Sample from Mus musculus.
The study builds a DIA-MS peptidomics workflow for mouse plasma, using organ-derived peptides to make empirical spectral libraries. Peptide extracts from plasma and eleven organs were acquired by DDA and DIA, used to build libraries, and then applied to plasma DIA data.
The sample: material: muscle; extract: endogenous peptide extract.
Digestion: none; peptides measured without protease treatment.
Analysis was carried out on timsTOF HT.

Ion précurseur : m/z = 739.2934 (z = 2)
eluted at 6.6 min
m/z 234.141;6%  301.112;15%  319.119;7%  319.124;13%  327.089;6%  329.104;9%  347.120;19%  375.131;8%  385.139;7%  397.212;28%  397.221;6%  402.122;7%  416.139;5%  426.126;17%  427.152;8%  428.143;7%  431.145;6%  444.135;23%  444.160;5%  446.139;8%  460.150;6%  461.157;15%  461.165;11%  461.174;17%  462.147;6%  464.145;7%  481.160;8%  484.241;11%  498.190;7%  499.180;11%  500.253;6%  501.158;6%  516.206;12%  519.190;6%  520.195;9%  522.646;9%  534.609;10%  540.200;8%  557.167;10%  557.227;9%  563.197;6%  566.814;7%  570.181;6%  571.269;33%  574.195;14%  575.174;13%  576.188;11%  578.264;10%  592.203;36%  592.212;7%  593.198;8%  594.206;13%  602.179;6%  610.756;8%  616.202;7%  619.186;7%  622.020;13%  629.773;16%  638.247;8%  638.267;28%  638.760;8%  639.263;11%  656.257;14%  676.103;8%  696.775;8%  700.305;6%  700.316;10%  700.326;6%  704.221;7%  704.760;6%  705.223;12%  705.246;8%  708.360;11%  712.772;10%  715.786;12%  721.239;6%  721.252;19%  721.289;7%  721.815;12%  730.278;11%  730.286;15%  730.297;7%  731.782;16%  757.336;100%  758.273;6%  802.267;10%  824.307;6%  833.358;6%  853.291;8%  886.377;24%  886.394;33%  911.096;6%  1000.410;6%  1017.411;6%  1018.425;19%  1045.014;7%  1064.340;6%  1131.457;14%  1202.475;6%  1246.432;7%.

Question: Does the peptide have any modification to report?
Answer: Nope.

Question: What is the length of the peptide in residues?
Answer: Its length is 14 residues.

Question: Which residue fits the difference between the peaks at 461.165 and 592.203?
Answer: The distance between the peaks is 131.038, which fits the residue mass of methionine (M), 131.040.

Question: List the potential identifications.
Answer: {"SDGSNMEGESSYSK": 0.99}

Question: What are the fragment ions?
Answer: y2 = 234.141, a4 = 319.124, b4-H2O = 329.104, b4 = 347.120, int. NME = 375.131, y3 = 397.212, b5-NH3 = 444.135, b5 = 461.165, y4 = 484.241, y10-H2O++ = 557.227, y5 = 571.269, b6-H2O = 574.195, b6-NH3 = 575.174, b6 = 592.203, y12++ = 638.267, y6 = 700.316, b7-NH3 = 704.221, b7 = 721.252, prec-H2O++ = 730.286, y7 = 757.336, y8 = 886.377, y9-NH3 = 1000.410, y9 = 1017.411, b11-NH3 = 1064.340, y10 = 1131.457

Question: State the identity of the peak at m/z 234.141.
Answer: Identity of m/z 234.141: y2 - the last 2 residues (SK), charge 1+.

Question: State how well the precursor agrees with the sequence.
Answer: Theoretical m/z 739.2910; mass error +3.2 ppm.